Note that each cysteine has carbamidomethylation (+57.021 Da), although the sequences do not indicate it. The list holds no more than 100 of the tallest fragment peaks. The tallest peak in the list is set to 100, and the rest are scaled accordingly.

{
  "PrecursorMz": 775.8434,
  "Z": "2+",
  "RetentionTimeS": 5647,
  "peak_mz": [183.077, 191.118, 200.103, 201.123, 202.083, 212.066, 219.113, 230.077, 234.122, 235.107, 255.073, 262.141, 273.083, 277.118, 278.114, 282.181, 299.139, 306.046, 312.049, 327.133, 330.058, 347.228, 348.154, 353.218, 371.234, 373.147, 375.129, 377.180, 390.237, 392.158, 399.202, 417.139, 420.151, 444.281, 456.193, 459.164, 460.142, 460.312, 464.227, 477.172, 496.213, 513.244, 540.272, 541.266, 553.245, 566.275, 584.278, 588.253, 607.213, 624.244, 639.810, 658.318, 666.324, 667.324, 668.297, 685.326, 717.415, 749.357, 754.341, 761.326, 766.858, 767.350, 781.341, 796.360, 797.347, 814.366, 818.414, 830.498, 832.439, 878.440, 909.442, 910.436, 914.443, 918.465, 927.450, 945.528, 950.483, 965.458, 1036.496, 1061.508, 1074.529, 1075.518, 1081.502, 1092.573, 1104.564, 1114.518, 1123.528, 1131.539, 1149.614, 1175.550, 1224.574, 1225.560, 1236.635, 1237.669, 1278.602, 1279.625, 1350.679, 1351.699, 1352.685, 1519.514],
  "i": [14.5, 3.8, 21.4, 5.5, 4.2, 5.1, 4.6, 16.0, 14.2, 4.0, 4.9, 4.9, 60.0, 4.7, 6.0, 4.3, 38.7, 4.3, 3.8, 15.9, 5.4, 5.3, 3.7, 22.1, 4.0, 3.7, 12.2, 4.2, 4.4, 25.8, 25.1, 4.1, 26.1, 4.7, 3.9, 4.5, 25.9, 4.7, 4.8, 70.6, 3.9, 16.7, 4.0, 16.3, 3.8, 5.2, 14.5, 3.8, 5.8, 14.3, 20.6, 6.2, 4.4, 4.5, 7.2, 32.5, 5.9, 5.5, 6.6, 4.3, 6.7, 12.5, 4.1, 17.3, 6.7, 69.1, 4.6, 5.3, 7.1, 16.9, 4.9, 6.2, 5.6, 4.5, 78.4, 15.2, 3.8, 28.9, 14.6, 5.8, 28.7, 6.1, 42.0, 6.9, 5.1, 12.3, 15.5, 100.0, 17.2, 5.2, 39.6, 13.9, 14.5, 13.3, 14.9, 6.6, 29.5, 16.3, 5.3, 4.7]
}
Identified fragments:
y2 +DK	262.141
y3 +H	399.202
y4 +N	513.244
y5 +A	584.278
y6 +T	685.326
y7 +E	814.366
y8 +I	927.450
y8(2+)	464.227
y9 +F	1074.529
y10 +G	1131.539
y10(2+)	566.275
y11 +F	1278.602
y11(2+)	639.810
b2 +(carb)-DN	273.083
b3 +F	420.151
b4 +G	477.172
b5 +F	624.244
y4-NH3	496.213
y6-H2O	667.324
y6-NH3	668.297
y7-H2O	796.360
y7-NH3	797.347
y8-H2O	909.442
y8-NH3	910.436
y10-NH3	1114.518
b2-H2O	255.073
b4-H2O	459.164
b4-NH3	460.142
b5-NH3	607.213
a3	392.158
Candidate: (carb)-DNFGFIETANHDK
Posterior probability: 99%
Modified residues: carbamylation on the N-terminus
Formula: C67H95N19O24
Calculated monoisotopic mass: 1549.6797 Da
Precursor mass error: -4.8 ppm
Intensity explained: 51%
Bond coverage: 10 of 12
Protein: Cold shock domain-containing protein E1 (CSDE1, O75534)
Species: Homo sapiens
Observed mass: 1549.672 Da
Residues the ladder does not order: D1-N2, D12-K13

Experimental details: Organism: Homo sapiens. Human cell lysate tryptic digest; online SCX (homemade column, salt steps 5–500 mM plus flow-through) to trap to 50 cm EASY-Spray C18 RP UHPLC, or 1D RP gradients 45–600 min; Q Exactive DDA. Conditions of this sample: material: cell lysate tryptic digest; method: 1D RP UHPLC-MS/MS, 180 min gradient. Proteins were digested with trypsin. Fragmentation used: HCD.